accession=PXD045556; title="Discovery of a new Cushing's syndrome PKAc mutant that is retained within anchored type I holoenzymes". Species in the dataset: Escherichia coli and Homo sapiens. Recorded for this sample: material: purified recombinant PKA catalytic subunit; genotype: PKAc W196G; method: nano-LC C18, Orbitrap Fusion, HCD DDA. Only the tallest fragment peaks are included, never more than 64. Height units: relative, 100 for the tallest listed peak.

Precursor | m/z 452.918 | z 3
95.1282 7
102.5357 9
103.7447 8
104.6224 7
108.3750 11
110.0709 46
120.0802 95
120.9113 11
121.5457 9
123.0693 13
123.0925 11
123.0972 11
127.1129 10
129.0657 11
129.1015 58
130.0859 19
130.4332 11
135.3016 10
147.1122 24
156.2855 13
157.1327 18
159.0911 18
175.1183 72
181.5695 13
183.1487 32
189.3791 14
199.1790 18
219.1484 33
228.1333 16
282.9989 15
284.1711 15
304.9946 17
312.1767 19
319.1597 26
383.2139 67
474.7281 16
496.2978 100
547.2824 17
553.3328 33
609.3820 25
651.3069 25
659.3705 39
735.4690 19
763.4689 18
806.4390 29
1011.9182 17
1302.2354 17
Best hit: KLS[Phospho]LEPLIAHR (prob. 99%)
Chemical formula: C58H102N17O18P
Calculated mass: 1355.7326 Da
Bond coverage: 6 of 10
Precursor neutral mass: 1355.732 Da
Marked peaks: {"175.1183": "y(1) +R", "312.1767": "y(2) +H", "383.2139": "y(3) +A", "496.2978": "y(4) +I", "609.3820": "y(5) +L", "651.3069": "b(5)", "553.3328": "b(5)-H3PO4", "763.4689": "b(7)-H3PO4", "110.0709": "imm. H"}